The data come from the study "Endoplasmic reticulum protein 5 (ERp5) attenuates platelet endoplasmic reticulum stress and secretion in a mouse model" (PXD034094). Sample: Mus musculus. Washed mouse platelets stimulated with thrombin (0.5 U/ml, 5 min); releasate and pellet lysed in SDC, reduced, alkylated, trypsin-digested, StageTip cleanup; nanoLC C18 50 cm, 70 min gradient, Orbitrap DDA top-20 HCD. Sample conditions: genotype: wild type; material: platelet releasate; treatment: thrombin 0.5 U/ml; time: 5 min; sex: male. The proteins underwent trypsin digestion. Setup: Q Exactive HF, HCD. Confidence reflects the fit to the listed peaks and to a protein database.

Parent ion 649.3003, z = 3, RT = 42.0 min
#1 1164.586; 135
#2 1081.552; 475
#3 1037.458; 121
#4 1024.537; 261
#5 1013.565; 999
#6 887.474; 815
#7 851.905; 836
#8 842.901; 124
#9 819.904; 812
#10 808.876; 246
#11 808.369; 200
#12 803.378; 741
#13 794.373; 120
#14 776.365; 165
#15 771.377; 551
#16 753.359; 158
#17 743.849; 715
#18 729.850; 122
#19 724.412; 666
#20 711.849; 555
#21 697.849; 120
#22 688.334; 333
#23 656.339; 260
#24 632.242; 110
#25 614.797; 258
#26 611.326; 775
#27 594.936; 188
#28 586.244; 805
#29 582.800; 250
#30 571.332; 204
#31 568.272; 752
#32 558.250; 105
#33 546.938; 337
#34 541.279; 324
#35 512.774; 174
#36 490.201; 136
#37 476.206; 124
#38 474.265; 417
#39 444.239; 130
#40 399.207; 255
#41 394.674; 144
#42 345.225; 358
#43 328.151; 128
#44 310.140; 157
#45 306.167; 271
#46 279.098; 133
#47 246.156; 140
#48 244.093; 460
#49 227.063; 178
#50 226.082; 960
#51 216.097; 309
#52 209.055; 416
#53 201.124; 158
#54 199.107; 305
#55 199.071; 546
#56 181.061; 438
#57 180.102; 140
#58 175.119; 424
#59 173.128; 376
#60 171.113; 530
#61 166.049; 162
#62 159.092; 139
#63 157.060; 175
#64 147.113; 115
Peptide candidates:
#1 ENPT[Formyl]TFM[Oxidation]GHYLHEVAR: tentative, 50%
#2 ENPTT[Formyl]FM[Oxidation]GHYLHEVAR: speculative, 35%
Protein: Albumin (Alb, P07724)
Position in protein: 153-168
Taxon: Mus musculus
Neutral mass: 1944.879 Da
Annotated peaks (best match): 171.113 -> int. VA, 175.119 -> y1, 216.097 -> a2, 226.082 -> b2-H2O, 244.093 -> b2, 246.156 -> y2, 306.167 -> y5 2+, 310.140 -> int. PT[Formyl]T-H2O, 328.151 -> int. PT[Formyl]T, 345.225 -> y3, 444.239 -> y7 2+, 474.265 -> y4, 512.774 -> y8 2+, 541.279 -> y9 2+, 568.272 -> y14 3+, 582.800 -> y10-CH4SO 2+, 611.326 -> y5, 614.797 -> y10 2+, 656.339 -> y11-CH4SO 2+, 688.334 -> y11 2+, 724.412 -> y6, 729.850 -> y12-H2O 2+, 771.377 -> y13-CH4SO 2+, 794.373 -> y13-H2O 2+, 803.378 -> y13 2+, 819.904 -> y14-CH4SO 2+, 842.901 -> y14-H2O 2+, 851.905 -> y14 2+, 887.474 -> y7, 1024.537 -> y8, 1081.552 -> y9, 1164.586 -> y10-CH4SO